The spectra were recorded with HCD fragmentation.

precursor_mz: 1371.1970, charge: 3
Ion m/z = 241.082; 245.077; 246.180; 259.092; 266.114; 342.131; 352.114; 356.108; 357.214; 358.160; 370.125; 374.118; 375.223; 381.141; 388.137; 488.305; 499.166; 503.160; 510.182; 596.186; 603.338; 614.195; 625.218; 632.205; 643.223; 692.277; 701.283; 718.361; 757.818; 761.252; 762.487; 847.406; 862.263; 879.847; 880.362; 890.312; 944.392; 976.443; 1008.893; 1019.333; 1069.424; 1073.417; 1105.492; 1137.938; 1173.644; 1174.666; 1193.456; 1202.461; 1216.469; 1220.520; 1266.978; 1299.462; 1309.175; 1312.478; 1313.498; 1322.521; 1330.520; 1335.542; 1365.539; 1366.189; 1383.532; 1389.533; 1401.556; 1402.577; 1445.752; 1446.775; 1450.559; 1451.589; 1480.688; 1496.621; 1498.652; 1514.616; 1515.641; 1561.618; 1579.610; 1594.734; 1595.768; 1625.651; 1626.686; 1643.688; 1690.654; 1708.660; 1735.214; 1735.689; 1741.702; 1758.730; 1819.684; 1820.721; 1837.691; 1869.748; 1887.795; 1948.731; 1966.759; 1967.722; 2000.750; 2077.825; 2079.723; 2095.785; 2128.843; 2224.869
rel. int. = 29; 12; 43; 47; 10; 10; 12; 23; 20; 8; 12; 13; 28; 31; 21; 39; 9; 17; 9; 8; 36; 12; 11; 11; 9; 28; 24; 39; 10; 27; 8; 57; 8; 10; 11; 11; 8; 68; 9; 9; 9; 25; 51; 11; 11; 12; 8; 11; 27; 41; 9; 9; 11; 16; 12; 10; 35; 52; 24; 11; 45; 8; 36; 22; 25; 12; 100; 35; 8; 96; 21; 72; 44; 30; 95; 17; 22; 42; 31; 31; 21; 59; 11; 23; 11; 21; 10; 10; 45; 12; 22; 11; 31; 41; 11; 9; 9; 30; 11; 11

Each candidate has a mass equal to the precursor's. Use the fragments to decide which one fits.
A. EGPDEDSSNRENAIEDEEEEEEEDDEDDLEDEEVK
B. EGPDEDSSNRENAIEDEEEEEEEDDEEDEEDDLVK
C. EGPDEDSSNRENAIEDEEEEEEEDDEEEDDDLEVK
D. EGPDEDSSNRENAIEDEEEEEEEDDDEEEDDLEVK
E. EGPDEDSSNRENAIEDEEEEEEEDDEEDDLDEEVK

D = EGPDEDSSNRENAIEDEEEEEEEDDDEEEDDLEVK.

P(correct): 0.99
Labelled peaks:
ion	m/z
y2	246.180
y3	375.223
y4	488.305
y5	603.338
y6	718.361
y7	847.406
y8	976.443
y9	1105.492
y10	1220.520
y11	1335.542
y12	1450.559
y13	1579.610
y14	1708.660
y15	1837.691
y16	1966.759
y17	2095.785
y18	2224.869
y21^2+	1299.462
y29^2+	1735.214
y33^3+	1309.175
b6	643.223
b11	1216.469
b12	1330.520
b13	1401.556
b13^2+	701.283
b14	1514.616
b14^2+	757.818
b15	1643.688
b16	1758.730
b16^2+	879.847
b17^2+	944.392
b18^2+	1008.893
b19^2+	1073.417
b20^2+	1137.938
b21^2+	1202.461
b22^2+	1266.978
y3-H2O	357.214
y13-H2O	1561.618
y14-H2O	1690.654
y15-H2O	1819.684
y16-H2O	1948.731
b3-H2O	266.114
b4-H2O	381.141
b5-H2O	510.182
b6-H2O	625.218
b10-H2O	1069.424
b12-H2O	1312.478
b12-NH3	1313.498
b13-H2O	1383.532
b13-H2O^2+	692.277
b14-H2O	1496.621
b15-H2O	1625.651
b16-NH3	1741.702
b17-H2O	1869.748
b19-NH3	2128.843
b21-H2O^2+	1193.456
b23-H2O^2+	1322.521
p-NH3^3+	1365.539
internal-EE-H2O	241.082
internal-DE	245.077
internal-EE	259.092
internal-PDE	342.131
internal-EDE-H2O	356.108
internal-IED	358.160
internal-EEE-H2O	370.125
internal-EDE	374.118
internal-EEE	388.137
internal-EDEE	503.160